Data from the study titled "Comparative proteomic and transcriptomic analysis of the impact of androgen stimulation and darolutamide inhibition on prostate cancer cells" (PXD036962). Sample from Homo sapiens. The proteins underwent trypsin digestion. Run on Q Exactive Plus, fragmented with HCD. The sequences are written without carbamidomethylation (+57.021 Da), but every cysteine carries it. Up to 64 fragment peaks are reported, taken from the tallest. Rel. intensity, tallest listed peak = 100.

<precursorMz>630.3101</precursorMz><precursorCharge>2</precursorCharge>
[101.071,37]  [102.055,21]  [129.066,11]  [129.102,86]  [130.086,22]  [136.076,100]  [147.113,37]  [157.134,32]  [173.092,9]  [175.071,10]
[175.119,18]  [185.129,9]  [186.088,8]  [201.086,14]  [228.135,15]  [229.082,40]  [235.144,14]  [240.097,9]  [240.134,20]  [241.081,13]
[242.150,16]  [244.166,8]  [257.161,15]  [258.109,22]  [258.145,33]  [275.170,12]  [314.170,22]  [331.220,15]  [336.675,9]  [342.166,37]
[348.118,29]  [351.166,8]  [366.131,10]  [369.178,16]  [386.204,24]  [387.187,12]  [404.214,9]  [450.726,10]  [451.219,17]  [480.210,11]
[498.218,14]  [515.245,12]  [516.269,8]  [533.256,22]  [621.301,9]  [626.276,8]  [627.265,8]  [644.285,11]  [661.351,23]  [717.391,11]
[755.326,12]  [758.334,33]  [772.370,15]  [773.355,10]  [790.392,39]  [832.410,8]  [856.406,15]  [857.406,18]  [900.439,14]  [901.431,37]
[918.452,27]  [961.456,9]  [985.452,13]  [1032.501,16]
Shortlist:
  [Formyl]-EALQEKEEQK (90%)
Modified residues: formylation on the N-terminus | Bond coverage: 8 of 9 | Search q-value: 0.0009 | Species: Homo sapiens | Order not shown by the fragments: E1-A2
Matched peaks: Imm-Q at 101.071, Imm-E at 102.055, y1-H2O+ at 129.102, y1-NH3+ at 130.086, y1+ at 147.113, internal AL-CO at 157.134, internal AL at 185.129, a2+ at 201.086, b2+ at 229.082, internal QE-H2O at 240.097, internal LQ at 242.150, y2-H2O+ at 257.161, internal QE at 258.109, y2-NH3+ at 258.145, y2+ at 275.170, a3+ at 314.170, b3+ at 342.166, y3-H2O+ at 386.204, y3-NH3+ at 387.187, y3+ at 404.214, y7-H2O++ at 450.726, y7-NH3++ at 451.219, y4-H2O+ at 515.245, y8++ at 516.269, y4+ at 533.256, parent-H2O++ at 621.301, y5+ at 661.351, y6+ at 790.392, b7+ at 856.406, y7-H2O+ at 900.439, y7-NH3+ at 901.431, y7+ at 918.452, b8+ at 985.452